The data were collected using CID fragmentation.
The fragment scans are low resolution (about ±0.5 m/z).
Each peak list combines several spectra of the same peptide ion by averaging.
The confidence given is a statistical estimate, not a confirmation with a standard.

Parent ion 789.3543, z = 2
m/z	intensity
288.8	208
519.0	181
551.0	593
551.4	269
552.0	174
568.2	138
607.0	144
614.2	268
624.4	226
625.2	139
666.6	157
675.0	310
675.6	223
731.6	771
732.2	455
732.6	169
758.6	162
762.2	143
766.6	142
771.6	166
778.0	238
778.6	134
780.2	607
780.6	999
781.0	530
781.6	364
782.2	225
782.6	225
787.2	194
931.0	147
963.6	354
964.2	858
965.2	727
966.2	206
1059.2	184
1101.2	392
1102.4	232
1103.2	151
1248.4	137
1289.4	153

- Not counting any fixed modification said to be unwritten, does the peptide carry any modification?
  No, nothing to report.

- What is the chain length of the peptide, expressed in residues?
  The peptide has 13 residues.

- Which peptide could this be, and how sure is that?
  DLTFHGEMQTENR
Probability: 0.99

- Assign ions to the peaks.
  [(288.8, "y2+"), (519.0, "y4+"), (551.0, "y9++"), (614.2, "b5+"), (675.0, "y11++"), (731.6, "y12++"), (778.0, "y6+"), (780.6, "precursor-H2O++"), (964.2, "y8+"), (1059.2, "b9+"), (1101.2, "y9+"), (1248.4, "y10+"), (1289.4, "b11+")]

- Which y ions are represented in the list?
  y2, y4, y6, y8, y9, y10, y11 and y12.

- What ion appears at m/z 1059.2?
  The peak at m/z 1059.2 comes from b9+, that is, the first 9 residues (DLTFHGEMQ), charge 1+.

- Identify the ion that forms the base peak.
  At m/z 780.6: precursor-H2O++, corresponding to the whole peptide after loss of water.

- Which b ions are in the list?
  b5, b9 and b11.